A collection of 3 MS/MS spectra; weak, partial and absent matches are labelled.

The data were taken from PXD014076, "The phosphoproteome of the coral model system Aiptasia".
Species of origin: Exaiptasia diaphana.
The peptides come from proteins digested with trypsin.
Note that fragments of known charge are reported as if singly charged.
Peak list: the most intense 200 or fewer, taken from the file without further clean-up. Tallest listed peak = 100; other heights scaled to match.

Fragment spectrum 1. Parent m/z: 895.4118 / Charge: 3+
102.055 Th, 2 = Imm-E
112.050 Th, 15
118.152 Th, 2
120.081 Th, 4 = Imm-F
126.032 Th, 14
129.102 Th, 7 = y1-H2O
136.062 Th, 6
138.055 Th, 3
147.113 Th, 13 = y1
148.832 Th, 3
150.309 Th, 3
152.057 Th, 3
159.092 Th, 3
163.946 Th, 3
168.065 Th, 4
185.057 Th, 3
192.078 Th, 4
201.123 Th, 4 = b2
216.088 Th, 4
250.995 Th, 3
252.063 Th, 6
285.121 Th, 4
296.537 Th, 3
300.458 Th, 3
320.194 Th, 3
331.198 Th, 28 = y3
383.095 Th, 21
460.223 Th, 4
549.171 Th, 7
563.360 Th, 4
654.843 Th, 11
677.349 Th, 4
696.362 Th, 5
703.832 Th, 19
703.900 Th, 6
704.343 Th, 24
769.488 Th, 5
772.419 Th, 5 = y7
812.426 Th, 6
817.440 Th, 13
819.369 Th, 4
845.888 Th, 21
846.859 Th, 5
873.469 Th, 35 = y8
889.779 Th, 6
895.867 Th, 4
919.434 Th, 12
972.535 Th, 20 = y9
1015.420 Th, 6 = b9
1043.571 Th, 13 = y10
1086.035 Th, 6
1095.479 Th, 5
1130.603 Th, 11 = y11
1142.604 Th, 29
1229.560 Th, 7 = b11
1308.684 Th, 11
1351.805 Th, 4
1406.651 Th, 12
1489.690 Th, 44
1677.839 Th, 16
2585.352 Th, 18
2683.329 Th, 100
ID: ISGFRGS(ph)TETLSS(ph)ASAVTIDNVPSK (prob. 30%); alternatively ISGFRGS(ph)TETLS(ph)SASAVTIDNVPSK (prob. 25%); alternatively ISGFRGST(ph)ETLSS(ph)ASAVTIDNVPSK (prob. 10%); alternatively ISGFRGST(ph)ETLS(ph)SASAVTIDNVPSK (prob. 10%)
The peaks do not settle the modification site.

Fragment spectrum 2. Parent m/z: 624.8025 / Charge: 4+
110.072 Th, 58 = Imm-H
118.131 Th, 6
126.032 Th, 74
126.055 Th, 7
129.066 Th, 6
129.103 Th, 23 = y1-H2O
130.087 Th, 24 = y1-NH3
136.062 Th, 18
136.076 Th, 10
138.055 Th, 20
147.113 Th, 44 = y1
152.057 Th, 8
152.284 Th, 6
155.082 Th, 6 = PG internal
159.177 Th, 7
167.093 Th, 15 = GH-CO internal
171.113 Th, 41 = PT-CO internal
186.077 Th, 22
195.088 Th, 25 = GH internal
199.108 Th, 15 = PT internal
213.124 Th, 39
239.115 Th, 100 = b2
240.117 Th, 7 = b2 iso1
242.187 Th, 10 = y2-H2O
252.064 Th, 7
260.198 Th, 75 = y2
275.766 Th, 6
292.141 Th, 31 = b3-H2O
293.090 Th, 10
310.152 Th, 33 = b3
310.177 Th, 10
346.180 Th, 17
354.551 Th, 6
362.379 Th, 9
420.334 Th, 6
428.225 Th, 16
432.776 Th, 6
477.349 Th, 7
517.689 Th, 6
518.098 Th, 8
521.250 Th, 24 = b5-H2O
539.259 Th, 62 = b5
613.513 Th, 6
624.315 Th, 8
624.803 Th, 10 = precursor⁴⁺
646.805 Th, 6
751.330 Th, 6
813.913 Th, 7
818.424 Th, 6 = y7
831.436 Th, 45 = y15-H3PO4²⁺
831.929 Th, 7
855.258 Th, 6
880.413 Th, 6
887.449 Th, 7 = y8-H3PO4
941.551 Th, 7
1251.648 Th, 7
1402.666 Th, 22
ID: THATQPTPGHIKQNS(ph)TDNLDIK (prob. 75%); alternatively THATQPTPGHIKQNST(ph)DNLDIK (prob. 10%)
The peaks do not settle the modification site.
Taxon: Exaiptasia diaphana

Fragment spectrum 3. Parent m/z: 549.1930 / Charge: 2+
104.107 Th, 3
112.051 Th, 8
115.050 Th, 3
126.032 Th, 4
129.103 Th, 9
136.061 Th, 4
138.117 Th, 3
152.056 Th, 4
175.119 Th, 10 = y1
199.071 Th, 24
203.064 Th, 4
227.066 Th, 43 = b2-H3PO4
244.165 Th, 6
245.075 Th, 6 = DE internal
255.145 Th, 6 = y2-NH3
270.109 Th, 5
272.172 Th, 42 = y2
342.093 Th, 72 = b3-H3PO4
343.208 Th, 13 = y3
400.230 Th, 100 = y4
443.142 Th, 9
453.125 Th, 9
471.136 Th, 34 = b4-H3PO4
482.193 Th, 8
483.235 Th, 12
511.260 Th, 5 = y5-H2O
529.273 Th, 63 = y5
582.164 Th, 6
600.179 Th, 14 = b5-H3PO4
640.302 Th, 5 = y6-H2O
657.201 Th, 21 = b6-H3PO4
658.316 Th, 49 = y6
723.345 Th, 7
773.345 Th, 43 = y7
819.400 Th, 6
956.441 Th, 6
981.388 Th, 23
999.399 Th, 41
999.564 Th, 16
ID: (ac)-S(ph)DDEEGAPR (prob. 99%)
Bond coverage: 7 of 8
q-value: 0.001
Taxon: Exaiptasia diaphana